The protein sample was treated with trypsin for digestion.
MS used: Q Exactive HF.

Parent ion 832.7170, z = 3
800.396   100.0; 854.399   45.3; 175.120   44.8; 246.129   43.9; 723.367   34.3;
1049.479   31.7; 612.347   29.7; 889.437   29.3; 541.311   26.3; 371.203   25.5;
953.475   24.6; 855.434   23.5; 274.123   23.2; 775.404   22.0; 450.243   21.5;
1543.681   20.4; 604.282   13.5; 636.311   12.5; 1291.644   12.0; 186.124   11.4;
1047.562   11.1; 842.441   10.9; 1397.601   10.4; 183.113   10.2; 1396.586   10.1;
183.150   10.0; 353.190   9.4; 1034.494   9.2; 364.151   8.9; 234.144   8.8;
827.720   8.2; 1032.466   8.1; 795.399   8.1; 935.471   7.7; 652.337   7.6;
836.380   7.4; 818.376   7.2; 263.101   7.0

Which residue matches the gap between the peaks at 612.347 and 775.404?
gap=163.057; residue=tyrosine (Y); residue mass=163.063

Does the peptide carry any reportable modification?
Yes - carbamidomethylation on C14.

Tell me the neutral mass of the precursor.
Taking the proton mass 1.00728 off the m/z and then multiplying by 3 gives 2495.129 Da.

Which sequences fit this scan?
TGKTTYAMVFDTMC[+57.0215]NYAGLHSK
Confidence in the match: 99%

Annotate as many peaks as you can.
234.14 y2; 371.20 y3; 541.31 y5; 612.35 y6; 775.40 y7; 889.44 y8; 1049.48 y9; 1396.59 y12; 1543.68 y13; 652.34 b6; 723.37 b7; 854.40 b8; 953.48 b9; 353.19 y3-H2O; 1032.47 y9-NH3; 935.47 b9-H2O; 186.12 int GK; 263.10 int FD; 364.15 int FDT; 1397.60 y12 isotope

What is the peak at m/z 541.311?
m/z 541.311 = y5; the last 5 residues (GLHSK), charge 1+.

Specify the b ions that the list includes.
b6, b7, b8 and b9.

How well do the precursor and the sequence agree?
Calculation gives m/z 832.7167, hence an error of +0.3 ppm.

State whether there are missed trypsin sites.
Yes: after K3 (1 in all).